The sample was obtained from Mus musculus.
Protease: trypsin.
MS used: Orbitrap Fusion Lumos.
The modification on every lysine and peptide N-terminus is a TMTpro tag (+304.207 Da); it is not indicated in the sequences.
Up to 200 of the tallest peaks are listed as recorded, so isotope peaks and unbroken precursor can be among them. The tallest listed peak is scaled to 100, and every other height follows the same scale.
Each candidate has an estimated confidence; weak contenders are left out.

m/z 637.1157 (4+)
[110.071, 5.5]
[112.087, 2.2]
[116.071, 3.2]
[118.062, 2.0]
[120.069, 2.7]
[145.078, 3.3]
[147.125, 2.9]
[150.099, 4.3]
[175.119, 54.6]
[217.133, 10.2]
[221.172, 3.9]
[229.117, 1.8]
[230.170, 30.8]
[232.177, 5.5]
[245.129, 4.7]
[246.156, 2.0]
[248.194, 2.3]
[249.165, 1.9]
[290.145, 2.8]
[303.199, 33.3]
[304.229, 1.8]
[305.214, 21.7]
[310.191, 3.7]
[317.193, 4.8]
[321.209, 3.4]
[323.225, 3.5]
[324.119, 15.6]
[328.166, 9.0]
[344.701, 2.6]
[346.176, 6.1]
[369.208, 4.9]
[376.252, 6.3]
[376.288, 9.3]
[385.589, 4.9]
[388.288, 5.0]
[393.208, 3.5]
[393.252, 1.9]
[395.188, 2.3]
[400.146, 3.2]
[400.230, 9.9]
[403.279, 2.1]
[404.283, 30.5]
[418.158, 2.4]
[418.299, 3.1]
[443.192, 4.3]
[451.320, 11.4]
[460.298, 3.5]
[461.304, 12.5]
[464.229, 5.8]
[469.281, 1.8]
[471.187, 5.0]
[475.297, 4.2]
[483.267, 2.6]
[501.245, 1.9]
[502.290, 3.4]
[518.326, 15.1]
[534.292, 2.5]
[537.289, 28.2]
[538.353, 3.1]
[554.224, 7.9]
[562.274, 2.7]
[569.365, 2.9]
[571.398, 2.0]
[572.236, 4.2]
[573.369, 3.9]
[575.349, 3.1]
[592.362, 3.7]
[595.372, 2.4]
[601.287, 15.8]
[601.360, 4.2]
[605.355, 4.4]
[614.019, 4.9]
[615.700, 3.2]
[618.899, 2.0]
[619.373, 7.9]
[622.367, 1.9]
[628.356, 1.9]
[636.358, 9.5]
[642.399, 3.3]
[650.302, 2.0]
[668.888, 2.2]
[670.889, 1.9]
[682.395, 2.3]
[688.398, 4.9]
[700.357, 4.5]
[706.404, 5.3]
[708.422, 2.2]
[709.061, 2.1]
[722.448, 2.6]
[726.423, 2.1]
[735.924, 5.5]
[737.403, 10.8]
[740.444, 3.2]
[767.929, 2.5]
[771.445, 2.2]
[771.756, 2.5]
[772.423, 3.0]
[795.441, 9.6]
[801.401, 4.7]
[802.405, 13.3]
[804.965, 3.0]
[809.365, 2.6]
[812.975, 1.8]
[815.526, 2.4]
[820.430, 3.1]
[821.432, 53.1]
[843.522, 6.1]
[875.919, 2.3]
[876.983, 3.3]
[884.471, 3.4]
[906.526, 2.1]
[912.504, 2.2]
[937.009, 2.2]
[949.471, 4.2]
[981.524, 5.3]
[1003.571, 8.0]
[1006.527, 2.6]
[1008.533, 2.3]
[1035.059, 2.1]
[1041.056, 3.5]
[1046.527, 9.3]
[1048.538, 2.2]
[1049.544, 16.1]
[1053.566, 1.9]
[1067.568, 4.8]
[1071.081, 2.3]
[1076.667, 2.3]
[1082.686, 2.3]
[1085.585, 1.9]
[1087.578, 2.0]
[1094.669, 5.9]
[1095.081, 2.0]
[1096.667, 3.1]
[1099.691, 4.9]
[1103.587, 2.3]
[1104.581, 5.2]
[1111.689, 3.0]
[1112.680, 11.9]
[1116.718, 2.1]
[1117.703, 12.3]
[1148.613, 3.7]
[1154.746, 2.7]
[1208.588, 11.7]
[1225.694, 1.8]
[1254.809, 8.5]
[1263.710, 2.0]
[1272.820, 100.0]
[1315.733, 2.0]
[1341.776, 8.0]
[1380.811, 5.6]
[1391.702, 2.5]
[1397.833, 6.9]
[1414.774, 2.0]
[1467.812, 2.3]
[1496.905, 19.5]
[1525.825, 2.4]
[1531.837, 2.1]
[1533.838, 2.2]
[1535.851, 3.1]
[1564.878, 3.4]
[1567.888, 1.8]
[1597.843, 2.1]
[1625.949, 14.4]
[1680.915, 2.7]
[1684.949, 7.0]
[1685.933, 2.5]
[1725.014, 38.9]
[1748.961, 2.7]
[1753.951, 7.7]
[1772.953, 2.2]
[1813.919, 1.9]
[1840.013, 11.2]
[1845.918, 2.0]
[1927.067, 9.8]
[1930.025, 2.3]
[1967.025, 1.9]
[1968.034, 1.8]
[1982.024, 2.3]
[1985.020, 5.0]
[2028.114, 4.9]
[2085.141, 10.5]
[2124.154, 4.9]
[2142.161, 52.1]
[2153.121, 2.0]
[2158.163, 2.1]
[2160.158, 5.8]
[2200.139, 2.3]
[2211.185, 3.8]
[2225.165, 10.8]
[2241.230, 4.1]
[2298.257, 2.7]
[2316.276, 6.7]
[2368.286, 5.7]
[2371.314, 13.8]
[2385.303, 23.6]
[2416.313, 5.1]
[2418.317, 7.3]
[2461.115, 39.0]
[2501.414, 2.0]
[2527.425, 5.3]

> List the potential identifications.
VGGTSDVEVNEKKDR 0.99

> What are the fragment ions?
  112.087 R-NH3 immonium
  175.119 y1
  290.145 y2
  305.214 whole tag
  376.288 a1
  385.589 y4+++
  404.283 b1
  461.304 b2
  518.326 b3
  569.365 y4-NH3++
  601.360 b4-H2O
  614.019 y10+++
  619.373 b4
  642.399 y5++
  688.398 b5-H2O
  706.404 b5
  722.448 y3
  740.444 y7-NH3++
  804.965 y8-NH3++
  821.432 b6
  912.504 b12++
  1049.544 b8
  1148.613 b9
  1154.746 y4
  1380.811 y6-NH3
  1391.702 b11
  1397.833 y6
  1496.905 y7
  1625.949 y8
  1725.014 y9
  1927.067 y11
  2028.114 y12
  2085.141 y13
  2124.154 y14-H2O
  2142.161 y14
  2371.314 b14

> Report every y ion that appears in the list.
y1, y2, y3, y4, y5, y6, y7, y8, y9, y10, y11, y12, y13 and y14.